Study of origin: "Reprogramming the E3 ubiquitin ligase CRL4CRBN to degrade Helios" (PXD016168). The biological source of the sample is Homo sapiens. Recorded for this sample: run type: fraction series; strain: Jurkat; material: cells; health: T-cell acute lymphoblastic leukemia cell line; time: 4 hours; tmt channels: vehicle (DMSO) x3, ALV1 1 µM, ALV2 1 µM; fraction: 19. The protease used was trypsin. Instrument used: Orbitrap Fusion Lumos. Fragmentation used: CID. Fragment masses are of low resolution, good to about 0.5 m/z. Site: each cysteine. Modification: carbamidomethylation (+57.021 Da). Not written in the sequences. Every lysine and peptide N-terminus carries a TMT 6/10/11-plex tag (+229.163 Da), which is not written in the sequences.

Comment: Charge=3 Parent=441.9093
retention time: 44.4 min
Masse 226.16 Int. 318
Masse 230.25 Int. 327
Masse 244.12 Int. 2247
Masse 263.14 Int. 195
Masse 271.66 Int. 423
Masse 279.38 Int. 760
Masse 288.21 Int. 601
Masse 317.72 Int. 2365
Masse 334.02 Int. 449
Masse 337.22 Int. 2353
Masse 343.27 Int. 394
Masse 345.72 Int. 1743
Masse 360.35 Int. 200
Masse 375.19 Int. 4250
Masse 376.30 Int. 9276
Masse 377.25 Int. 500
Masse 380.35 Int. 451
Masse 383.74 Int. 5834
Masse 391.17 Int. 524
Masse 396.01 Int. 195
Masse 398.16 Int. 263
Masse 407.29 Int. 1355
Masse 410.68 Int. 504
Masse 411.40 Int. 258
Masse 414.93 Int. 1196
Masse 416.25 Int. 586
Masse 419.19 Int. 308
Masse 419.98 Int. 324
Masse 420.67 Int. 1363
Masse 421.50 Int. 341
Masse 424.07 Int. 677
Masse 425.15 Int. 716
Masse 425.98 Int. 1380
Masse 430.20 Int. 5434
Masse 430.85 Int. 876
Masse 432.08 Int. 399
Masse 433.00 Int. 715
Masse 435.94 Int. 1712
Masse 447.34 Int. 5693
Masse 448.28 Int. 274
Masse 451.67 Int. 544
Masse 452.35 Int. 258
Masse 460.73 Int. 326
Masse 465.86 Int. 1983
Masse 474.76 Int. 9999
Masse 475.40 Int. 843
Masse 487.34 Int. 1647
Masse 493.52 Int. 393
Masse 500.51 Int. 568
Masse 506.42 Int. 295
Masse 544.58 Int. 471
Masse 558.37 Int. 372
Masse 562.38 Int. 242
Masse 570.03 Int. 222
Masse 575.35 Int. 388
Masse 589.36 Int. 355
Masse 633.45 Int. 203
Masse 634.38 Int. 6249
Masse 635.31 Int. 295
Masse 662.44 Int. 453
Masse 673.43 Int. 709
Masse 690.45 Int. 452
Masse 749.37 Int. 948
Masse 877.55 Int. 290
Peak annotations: 474.76 = b6++ | 376.30 = y1+ | 634.38 = b3+ | 447.34 = y2+ | 430.20 = b5-H2O++ | 375.19 = b4++ | 317.72 = b3++ | 244.12 = b2++ | 465.86 = b6-H2O++ | 345.72 = y4++ | 435.94 = prec-H2O+++ | 487.34 = b2+ | 749.37 = b4+ | 416.25 = b1+ | 377.25 = y1+ isotope | 690.45 = y4+ | 575.35 = y3+ | 558.37 = y3-NH3+ | 635.31 = b3+ isotope | 877.55 = b5+ | 448.28 = y2+ isotope
Best hit: WAM(ox)DQAK
Reliability: confident, 99%
Elemental formula: C53[13C]8H96N12[15N]2O16S; Bonds covered: 6 of 6; From protein: Heparan sulfate 2-O-sulfotransferase 1 (HS2ST1, Q7LGA3); Position in protein: 235-241; Observed mass: 1322.706 Da